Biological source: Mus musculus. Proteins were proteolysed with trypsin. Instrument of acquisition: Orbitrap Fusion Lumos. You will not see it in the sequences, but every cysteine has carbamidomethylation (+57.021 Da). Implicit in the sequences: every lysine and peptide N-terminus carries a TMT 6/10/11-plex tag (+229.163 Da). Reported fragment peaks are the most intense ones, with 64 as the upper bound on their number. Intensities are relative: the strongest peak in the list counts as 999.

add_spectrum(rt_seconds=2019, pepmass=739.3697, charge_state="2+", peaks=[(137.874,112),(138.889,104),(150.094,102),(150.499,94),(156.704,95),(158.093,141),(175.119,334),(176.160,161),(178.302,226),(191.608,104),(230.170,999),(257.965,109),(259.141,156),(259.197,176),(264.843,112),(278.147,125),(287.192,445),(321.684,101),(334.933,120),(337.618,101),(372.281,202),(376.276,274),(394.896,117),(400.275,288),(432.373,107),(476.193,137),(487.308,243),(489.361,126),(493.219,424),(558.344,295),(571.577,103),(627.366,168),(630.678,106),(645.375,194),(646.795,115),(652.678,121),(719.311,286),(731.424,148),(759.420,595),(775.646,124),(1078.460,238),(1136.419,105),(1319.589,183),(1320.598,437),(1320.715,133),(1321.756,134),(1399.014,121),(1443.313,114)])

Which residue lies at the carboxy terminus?
Arginine, written R.

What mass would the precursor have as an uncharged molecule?
The calculation (m/z − 1.00728) × 2 returns 1476.725 Da.

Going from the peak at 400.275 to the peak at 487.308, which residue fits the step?
Delta = 87.033; match: serine (S) (residue mass 87.032).

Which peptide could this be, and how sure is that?
GLSASNPEGCTR (confidence 99%)

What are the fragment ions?
158.093 = y1-NH3, 175.119 = y1, 230.170 = intact tag, 259.141 = y2-NH3, 259.197 = a1, 287.192 = b1, 372.281 = a2, 400.275 = b2, 476.193 = y4-NH3, 487.308 = b3, 493.219 = y4, 558.344 = b4, 627.366 = b5-H2O, 645.375 = b5, 719.311 = y6, 731.424 = a6, 759.420 = b6, 1078.460 = y10

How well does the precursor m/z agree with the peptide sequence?
Calculation gives m/z 739.3670, hence an error of +3.7 ppm.